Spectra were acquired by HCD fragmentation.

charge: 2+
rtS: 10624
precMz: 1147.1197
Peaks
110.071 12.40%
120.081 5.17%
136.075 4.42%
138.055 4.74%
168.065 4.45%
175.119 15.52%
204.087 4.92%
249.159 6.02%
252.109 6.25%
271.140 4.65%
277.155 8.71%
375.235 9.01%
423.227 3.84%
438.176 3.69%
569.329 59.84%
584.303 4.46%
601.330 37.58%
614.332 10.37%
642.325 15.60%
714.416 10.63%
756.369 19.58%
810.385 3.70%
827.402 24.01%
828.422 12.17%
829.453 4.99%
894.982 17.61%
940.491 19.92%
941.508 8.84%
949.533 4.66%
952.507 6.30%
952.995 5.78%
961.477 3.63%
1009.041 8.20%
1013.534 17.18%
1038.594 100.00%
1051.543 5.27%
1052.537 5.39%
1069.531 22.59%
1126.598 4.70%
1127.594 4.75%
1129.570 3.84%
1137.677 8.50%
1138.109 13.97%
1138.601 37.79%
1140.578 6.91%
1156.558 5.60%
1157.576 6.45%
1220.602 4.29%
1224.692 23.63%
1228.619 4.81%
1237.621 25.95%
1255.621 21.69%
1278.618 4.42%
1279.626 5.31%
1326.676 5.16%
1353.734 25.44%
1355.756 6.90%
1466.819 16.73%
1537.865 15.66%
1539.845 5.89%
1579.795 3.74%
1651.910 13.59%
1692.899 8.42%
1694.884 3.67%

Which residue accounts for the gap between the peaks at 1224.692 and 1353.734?
The gap amounts to 129.042; the matching residue is glutamate (E) at residue mass 129.043.

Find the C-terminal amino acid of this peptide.
Arginine, written R.

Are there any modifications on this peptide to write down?
No reportable modification.

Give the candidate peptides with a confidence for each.
LYLDHNALESVPLNLPESLR
Conf.: secure, 99%
Close rivals: none found

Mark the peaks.
y1 = 175.119, y3 = 375.235, y5 = 601.330, y6 = 714.416, y9 = 1038.594, y10 = 1137.677, y10(2+) = 569.329, y11 = 1224.692, y12 = 1353.734, y13 = 1466.819, y14 = 1537.865, y15 = 1651.910, y16(2+) = 894.982, y17(2+) = 952.507, y18(2+) = 1009.041, b2 = 277.155, b5 = 642.325, b6 = 756.369, b7 = 827.402, b8 = 940.491, b9 = 1069.531, b10 = 1156.558, b11 = 1255.621, b14 = 1579.795, b15 = 1692.899, y5-NH3 = 584.303, b7-NH3 = 810.385, b11-H2O = 1237.621, b19-NH3(2+) = 1051.543, a2 = 249.159, a5 = 614.332, prec-H2O(2+) = 1138.109, prec-NH3(2+) = 1138.601, int. HN = 252.109, int. DHNA = 438.176, imm H = 110.071, imm Y = 136.075